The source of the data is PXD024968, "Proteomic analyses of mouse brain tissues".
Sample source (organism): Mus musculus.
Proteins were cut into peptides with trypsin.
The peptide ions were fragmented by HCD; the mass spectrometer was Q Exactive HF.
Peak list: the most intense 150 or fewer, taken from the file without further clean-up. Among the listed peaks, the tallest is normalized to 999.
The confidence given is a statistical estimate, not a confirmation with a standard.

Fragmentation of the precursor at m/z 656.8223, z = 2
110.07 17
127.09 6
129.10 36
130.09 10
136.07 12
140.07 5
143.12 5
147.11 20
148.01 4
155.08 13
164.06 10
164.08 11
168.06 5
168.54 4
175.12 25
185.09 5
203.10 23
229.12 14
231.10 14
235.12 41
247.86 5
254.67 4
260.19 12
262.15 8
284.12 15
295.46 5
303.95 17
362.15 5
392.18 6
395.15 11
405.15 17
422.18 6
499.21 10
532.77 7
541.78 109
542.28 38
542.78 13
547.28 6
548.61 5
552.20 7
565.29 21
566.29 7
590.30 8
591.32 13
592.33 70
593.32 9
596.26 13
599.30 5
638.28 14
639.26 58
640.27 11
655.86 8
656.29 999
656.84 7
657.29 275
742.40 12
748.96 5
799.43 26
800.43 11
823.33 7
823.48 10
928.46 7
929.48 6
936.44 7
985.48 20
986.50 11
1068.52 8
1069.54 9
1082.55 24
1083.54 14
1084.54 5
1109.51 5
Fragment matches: [(147.11, "y1 +K"), (260.19, "y2 +I"), (742.40, "y6"), (799.43, "y7 +G"), (928.46, "y8 +E"), (985.48, "y9 +G"), (1082.55, "y10 +P"), (541.78, "y10++"), (231.10, "b2 +TE"), (129.10, "y1-H2O"), (130.09, "y1-NH3"), (532.77, "y10-H2O++"), (203.10, "a2"), (284.12, "internal EPG"), (800.43, "y7 M+1"), (986.50, "y9 M+1")]
Candidate: TEPGEGPQQEIK (confidence 0.99)
Modifications: none; Theoretical neutral mass: 1311.6307 Da; Intensity explained: 16%; Bond coverage: 7 of 11; Measured neutral mass: 1311.630 Da